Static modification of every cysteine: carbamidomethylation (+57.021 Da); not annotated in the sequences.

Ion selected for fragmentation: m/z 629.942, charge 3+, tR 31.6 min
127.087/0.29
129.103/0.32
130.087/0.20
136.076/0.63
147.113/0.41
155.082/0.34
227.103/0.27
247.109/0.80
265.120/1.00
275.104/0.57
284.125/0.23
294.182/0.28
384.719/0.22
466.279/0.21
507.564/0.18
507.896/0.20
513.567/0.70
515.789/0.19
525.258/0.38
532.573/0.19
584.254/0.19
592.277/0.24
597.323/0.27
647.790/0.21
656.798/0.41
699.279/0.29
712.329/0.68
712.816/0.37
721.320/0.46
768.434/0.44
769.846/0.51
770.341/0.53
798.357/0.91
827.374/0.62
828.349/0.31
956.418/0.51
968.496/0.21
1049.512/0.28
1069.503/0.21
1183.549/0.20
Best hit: EYGPEENLEDDMYRK, confident
Modified residues: none
Elemental formula: C80H118N20O31S
Theoretical neutral mass: 1886.7993 Da
Intensity explained: 64%
Bonds covered: 11 of 14
Protein: DNA repair protein complementing XP-A cells (XPA, P23025)
Species: Homo sapiens
Measured neutral mass: 1886.804 Da
Order taken from the database: E1-Y2, Y13-R14
Peak annotations:
127.087,int(GP-CO)
129.103,y1-H2O
130.087,y1-NH3
136.076,immonium Y
147.113,y1
155.082,int(GP)
227.103,int(PE)
265.120,a2
275.104,b2-H2O
284.125,int(GPE)
466.279,y3
513.567,y12+++
532.573,y13+++
592.277,y9++
597.323,y4
647.790,y10-H2O++
656.798,y10++
721.320,y11++
769.846,y12++
798.357,y13++
827.374,y6
956.418,y7
1069.503,y8
1183.549,y9

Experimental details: Species: Homo sapiens. Acquired with HCD fragmentation.